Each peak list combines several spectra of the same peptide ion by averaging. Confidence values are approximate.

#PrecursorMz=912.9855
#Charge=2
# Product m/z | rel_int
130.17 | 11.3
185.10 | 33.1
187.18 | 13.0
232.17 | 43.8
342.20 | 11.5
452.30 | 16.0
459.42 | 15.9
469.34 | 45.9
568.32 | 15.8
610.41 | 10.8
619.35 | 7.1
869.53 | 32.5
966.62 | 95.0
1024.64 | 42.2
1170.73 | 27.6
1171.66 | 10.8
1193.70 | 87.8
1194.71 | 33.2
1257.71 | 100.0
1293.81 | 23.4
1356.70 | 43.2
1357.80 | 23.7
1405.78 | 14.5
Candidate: VGQALVSM[Oxidation]GPPGGDVLVGR (confidence 90%)
Formula: C78H133N23O25S
Matched intensity: 60%
Stretches of unproven order: V1-L5, M8-G9, P11-V17, G18-R19
Peaks accounted for:
ion	m/z
y2	232.17
b5-NH3	452.30
b5	469.34
b6	568.32
y9	869.53
y10	966.62
y12	1170.73
y12 13C	1171.66
y13	1257.71
y14	1356.70
y14 13C	1357.80

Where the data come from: Material from Zea mays was analysed. Which fragmentation method? HCD. MS2 resolution: low (0.5 m/z tolerance).